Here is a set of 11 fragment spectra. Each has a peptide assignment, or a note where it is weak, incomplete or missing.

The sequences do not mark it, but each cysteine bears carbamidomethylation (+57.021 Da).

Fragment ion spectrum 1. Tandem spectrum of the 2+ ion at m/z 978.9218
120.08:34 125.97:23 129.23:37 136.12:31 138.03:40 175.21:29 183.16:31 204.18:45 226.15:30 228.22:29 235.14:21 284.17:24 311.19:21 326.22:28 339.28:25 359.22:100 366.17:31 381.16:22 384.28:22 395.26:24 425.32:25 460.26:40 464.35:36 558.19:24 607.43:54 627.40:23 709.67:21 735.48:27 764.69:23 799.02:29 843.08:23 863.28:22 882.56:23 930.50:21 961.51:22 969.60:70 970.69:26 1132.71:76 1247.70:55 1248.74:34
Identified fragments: 175.21 [y1 +R], 359.22 [y3 +PS], 460.26 [y4 +T], 607.43 [y5 +F], 735.48 [y6 +Q], 882.56 [y7 +F], 969.60 [y8 +S], 1132.71 [y9 +Y], 1247.70 [y10 +D], 228.22 [b3-18], 120.08 [immonium F], 136.12 [immonium Y], 970.69 [y8 M+1], 1248.74 [y10 M+1]
Peptide matches:
1) ASSSS(+79.97)PLDYSFQFTPSR (confidence 0.35)
2) AS(+79.97)SSSPLDYSFQFTPSR (confidence 0.25)
3) ASSS(+79.97)SPLDYSFQFTPSR (confidence 0.25)
4) ASS(+79.97)SSPLDYSFQFTPSR (confidence 0.15)
The fragments leave the site open.

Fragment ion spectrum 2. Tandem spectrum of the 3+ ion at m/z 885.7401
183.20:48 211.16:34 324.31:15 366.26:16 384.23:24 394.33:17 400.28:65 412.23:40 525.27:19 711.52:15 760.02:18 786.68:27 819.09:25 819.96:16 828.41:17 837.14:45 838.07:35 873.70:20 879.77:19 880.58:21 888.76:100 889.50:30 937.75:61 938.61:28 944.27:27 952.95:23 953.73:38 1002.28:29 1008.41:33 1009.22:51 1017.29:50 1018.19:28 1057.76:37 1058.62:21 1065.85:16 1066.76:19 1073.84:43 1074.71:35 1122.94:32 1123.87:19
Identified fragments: none made
Peptide matches: not identified

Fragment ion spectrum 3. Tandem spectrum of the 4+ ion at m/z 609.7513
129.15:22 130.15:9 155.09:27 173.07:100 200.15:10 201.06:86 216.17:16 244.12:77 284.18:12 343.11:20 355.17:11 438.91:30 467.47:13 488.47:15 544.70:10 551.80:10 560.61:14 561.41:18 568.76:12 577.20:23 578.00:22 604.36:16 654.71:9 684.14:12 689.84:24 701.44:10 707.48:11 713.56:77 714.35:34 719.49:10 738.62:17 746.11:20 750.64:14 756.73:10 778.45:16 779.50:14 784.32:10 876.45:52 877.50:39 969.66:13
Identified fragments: none made
Peptide matches: unknown

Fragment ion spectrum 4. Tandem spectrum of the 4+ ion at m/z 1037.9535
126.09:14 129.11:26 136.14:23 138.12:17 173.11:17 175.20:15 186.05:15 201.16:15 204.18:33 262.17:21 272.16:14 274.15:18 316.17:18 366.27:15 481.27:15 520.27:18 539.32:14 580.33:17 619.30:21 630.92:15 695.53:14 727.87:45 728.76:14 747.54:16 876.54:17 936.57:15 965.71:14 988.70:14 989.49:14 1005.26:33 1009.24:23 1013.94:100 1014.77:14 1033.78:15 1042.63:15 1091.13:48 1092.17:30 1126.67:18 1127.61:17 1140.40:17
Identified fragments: none made
Peptide matches: unidentified

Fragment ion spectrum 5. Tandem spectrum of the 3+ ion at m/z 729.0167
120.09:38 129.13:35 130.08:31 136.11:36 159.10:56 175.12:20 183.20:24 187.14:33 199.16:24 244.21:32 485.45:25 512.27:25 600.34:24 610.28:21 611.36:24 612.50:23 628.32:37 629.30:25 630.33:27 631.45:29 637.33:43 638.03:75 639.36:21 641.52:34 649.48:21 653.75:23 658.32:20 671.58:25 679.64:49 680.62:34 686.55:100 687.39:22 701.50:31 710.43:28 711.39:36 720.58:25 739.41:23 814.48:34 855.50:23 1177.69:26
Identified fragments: none made
Peptide matches: none found

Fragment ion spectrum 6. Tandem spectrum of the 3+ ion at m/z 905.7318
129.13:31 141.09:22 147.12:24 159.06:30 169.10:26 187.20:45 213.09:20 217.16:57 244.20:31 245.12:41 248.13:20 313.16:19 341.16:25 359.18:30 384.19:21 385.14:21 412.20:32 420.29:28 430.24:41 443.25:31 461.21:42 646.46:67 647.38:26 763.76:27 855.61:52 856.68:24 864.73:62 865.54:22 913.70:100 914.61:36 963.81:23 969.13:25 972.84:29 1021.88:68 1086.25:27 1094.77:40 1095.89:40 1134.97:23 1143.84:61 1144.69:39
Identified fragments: none made
Peptide matches: unknown

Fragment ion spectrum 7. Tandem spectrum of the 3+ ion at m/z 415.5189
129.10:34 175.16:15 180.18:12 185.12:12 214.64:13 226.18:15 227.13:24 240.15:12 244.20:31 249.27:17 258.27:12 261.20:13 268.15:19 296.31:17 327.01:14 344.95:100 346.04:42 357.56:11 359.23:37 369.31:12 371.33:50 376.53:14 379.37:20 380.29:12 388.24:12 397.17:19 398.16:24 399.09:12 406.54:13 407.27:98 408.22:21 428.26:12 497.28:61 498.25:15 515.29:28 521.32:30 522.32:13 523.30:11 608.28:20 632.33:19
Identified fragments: 175.16 [y1 +R], 359.23 [y3 +PS], 180.18 [y3^2], 371.33 [y6^2 +QSS(+79.97)], 244.20 [b2 +SR], 407.27 [b3 +Y], 632.33 [b5 +PQ], 428.26 [y4-98], 515.29 [y5-98], 258.27 [y5-98^2], 226.18 [b2-18], 227.13 [b2-17], 408.22 [b3 M+1]
Peptide matches:
1) SRYPQSS(+79.97)PSR (confidence 0.95)
2) SRYPQS(+79.97)SPSR (confidence 0.05)
The fragments leave the site open.

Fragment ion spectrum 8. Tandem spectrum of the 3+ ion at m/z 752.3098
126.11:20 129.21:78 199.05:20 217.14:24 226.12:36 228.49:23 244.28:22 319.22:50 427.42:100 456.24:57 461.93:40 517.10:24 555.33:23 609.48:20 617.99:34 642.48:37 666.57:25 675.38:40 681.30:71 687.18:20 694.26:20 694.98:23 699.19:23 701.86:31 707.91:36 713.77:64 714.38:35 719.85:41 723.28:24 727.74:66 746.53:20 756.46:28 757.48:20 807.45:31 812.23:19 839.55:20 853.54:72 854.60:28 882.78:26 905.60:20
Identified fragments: none made
Peptide matches: no peptide assigned

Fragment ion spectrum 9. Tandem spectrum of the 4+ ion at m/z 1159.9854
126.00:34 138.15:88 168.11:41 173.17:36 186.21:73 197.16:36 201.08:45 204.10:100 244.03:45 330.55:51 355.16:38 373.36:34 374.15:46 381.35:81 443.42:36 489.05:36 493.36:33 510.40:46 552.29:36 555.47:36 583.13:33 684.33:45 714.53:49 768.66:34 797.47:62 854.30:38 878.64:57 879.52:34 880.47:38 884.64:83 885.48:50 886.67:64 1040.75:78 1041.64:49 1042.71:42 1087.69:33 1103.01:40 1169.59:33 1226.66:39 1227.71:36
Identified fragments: none made
Peptide matches: no peptide assigned

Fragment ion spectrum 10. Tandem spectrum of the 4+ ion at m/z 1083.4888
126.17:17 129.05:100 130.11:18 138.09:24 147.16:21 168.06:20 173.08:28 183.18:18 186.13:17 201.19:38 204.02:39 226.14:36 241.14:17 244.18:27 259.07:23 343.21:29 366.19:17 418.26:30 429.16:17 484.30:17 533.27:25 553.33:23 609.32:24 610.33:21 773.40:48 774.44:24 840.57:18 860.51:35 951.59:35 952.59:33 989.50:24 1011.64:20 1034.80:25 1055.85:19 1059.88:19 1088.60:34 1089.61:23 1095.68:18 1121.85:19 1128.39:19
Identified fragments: none made
Peptide matches: no peptide assigned

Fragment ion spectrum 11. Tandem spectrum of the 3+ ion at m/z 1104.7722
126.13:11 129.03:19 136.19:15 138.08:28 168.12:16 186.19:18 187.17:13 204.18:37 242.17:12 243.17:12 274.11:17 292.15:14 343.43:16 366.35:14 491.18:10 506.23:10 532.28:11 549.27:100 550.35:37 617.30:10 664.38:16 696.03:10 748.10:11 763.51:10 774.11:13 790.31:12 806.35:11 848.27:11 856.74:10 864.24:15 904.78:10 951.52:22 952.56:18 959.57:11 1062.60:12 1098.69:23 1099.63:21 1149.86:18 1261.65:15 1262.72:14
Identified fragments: none made
Peptide matches: unknown

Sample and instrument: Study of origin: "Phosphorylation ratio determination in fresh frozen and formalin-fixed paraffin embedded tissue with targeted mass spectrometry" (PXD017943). Sampled organism(s): Homo sapiens. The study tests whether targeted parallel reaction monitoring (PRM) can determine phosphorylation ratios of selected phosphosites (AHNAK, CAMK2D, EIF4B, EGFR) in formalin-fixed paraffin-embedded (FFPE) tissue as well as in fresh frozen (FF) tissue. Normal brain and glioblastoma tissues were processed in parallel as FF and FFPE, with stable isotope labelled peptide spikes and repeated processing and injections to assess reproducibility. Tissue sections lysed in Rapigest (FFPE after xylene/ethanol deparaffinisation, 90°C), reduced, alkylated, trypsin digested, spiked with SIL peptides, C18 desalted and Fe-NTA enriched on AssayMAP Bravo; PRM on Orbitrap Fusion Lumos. The instrument used was Orbitrap Fusion Lumos. MS2 resolution: low (0.5 m/z tolerance).